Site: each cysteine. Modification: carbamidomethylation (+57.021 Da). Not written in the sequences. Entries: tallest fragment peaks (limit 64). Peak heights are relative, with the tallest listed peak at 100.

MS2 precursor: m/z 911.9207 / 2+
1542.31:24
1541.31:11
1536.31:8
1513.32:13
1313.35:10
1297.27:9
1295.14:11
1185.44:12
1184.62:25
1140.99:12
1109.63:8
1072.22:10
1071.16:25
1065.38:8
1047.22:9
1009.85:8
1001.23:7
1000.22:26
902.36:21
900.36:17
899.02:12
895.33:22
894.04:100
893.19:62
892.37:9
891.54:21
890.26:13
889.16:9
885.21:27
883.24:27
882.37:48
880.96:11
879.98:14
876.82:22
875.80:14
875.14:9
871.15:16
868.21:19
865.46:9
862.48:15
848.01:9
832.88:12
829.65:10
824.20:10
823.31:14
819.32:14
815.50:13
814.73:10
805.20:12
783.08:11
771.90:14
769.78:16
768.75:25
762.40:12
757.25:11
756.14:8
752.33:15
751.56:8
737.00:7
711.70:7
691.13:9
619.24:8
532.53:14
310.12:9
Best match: APITQQLADESDEDYK - 99%
Chemical formula: C77H119N19O32 | Protein: NAD-dependent epimerase/dehydratase domain-containing protein (KP509_11G048000, A0A8T2TU57) | Location: 108-123 | Organism: Ceratopteris richardii | Measured neutral mass: 1821.827 Da | Order not shown by the fragments: A1-L7, S11-D14, Y15-K16
Ions assigned:
y2: 310.12
y6: 756.14
y7: 885.21
y8: 1000.22
y9: 1071.16
b7: 752.33
b8: 823.31
y7-NH3: 868.21
y12-H2O 2+: 711.70
y8 iso1: 1001.23
y9 iso1: 1072.22

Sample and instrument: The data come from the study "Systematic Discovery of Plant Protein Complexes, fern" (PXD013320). Species sampled: Ceratopteris richardii. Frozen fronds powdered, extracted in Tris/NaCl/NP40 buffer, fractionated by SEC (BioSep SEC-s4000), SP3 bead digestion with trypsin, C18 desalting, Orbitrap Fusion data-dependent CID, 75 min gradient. The sample: run type: fraction series; material: frond extract; extract: native extract, size exclusion chromatography. Proteolysis: trypsin. Measured on Orbitrap Fusion. Fragment masses are of low resolution, good to about 0.5 m/z.